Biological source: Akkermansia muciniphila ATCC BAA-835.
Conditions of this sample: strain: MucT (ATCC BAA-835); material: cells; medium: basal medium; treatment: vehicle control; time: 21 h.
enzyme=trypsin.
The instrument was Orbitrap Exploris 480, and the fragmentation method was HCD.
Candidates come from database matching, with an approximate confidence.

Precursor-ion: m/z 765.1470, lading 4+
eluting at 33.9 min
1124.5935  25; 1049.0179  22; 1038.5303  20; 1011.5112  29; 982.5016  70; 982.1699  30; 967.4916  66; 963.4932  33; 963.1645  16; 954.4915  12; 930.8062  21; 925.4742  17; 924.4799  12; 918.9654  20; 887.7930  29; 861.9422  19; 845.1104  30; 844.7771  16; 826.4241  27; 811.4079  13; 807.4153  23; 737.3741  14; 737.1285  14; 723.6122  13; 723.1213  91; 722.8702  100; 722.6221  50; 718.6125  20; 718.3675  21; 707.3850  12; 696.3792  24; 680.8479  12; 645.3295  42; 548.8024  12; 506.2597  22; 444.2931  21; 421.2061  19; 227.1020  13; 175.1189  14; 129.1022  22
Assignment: LGPEEITRDIPNAGDEALKNLDHDGVIR [99%]
Modified residues: none | Elemental formula: C130H213N39O46 | Cleavages seen: 15 of 27 | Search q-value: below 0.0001 | Measured neutral mass: 3056.559 Da
Peak identities: y(26)^4 M+1 = 722.8702, y(26)^4 M+2 = 723.1213, y(27)^3 M+1 = 982.5016, y(18)^2 = 967.4916, y(26)^4 = 722.6221, y(18)^3 = 645.3295, y(26)^3 M+1 = 963.4932, y(27)^3 = 982.1699, y(23)^3 M+1 = 845.1104, b(9) = 1011.5112, y(24)^3 = 887.7930, y(15)^2 = 826.4241, b(10) = 1124.5935, y(6) = 696.3792, b(9)^2 = 506.2597, y(4) = 444.2931, y(25)^3 = 930.8062, y(17)^2 = 918.9654, y(9) = 1038.5303, y(16)^2 = 861.9422, y(23)^3 = 844.7771, y(26)^3 = 963.1645, y(1) = 175.1189, y(7) = 811.4079, int(PE) = 227.1020